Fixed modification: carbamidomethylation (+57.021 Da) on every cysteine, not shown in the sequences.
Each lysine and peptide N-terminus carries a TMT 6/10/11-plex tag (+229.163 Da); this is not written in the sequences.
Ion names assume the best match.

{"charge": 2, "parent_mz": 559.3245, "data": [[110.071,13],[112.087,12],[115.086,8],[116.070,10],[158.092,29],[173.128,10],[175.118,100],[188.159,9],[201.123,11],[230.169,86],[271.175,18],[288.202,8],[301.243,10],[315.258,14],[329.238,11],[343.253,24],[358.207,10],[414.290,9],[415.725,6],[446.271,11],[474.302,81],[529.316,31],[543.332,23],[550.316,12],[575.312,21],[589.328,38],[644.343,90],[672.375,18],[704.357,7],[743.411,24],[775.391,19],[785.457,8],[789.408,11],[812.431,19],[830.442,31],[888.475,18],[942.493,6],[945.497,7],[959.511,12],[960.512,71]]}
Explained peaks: 175.118 y1 +R, 446.271 y4 +LTG, 575.312 y5 +E, 789.408 y7 +VD, 329.238 b1 +V, 543.332 b3 +VD, 672.375 b4 +E, 785.457 b5 +L, 158.092 y1-NH3, 301.243 a1, 550.316 p-H2O(2+), 112.087 immonium R-NH3, 230.169 intact tag
Sequence: VVDELTGR (0.98)
Theoretical neutral mass: 1116.6342 Da
Precursor error: +0.2 ppm
Bond coverage: 5 of 7
Taxon: Nematostella vectensis
Precursor neutral mass: 1116.634 Da

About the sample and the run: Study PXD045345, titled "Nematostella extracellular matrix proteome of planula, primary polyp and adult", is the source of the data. Source organism: Nematostella vectensis. Sample details: material: decellularized mesoglea (extracellular matrix). Cleavage enzyme: trypsin. Recorded on Q Exactive.